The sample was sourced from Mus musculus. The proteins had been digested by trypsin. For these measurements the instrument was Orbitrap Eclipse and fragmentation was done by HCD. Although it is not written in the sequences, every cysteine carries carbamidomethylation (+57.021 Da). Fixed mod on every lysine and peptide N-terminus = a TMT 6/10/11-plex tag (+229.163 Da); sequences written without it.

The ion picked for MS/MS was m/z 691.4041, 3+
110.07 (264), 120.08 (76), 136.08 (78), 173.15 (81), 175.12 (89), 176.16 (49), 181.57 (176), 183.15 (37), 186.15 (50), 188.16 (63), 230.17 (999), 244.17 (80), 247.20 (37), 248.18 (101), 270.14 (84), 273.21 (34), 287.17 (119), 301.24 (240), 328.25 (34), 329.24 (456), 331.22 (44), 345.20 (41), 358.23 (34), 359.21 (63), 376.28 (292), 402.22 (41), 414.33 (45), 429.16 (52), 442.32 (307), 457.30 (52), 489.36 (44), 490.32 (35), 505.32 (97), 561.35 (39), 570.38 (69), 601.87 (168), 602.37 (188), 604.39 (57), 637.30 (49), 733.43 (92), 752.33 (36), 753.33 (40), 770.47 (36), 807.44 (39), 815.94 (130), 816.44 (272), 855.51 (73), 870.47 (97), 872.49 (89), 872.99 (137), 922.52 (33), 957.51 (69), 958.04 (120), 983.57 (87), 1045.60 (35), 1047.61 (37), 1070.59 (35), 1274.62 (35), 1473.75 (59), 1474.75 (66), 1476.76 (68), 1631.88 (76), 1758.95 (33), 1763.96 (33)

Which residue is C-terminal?
Lysine (K).

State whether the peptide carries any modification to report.
No modifications to list.

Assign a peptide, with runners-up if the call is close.
1. VIPSEDSLIREVEK [99%]

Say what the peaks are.
  376.28 y1
  505.32 y2
  604.39 y3
  733.43 y4
  601.87 y8++
  815.94 y12++
  872.49 y13++
  329.24 b1
  442.32 b2
  870.47 b6
  957.51 b7
  1070.59 b8
  807.44 y12-NH3++
  301.24 a1
  414.33 a2
  429.16 PSED internal
  230.17 tag ion
  602.37 y8++ isotope